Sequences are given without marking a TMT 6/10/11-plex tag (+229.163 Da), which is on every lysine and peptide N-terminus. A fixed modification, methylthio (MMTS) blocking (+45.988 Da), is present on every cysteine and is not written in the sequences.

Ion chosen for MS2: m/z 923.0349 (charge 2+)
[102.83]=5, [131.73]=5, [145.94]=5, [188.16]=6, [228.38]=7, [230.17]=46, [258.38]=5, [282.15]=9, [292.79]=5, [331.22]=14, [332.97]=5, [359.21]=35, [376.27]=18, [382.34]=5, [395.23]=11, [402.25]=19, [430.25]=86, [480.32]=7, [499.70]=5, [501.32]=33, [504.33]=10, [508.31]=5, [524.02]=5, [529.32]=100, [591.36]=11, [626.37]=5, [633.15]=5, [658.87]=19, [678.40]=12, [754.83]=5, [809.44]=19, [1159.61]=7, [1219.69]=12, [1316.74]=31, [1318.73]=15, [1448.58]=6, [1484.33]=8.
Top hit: EAVPPSIIMSSQK
Confidence in the match: 99%
PTMs: only the fixed ones; Elemental formula: C76[13C]8H143N17[15N]2O24S; Theoretical neutral mass: 1844.0483 Da; Backbone bonds with an ion: 9 of 12; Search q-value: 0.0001; Neutral mass: 1844.055 Da
Annotation: y1 at 376.27, y2 at 504.33, y3 at 591.36, y4 at 678.40, y5 at 809.44, y9 at 1219.69, y10 at 1316.74, y10^2+ at 658.87, b1 at 359.21, b2 at 430.25, b3 at 529.32, b4 at 626.37, a1 at 331.22, a2 at 402.25, a3 at 501.32, int PPS at 282.15, int PPSI at 395.23, int PPSII at 508.31, cleaved tag at 230.17

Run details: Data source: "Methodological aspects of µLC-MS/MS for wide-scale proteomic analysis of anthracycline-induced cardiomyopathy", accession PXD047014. The analysed material came from Oryctolagus cuniculus. Sample conditions: strain: New Zealand White; material: left ventricular myocardium; tmt channels: daunorubicin-treated and saline control, 3 animals each. Protein digestion was performed with trypsin. Peptides were fragmented with HCD and the spectra were recorded on Q Exactive.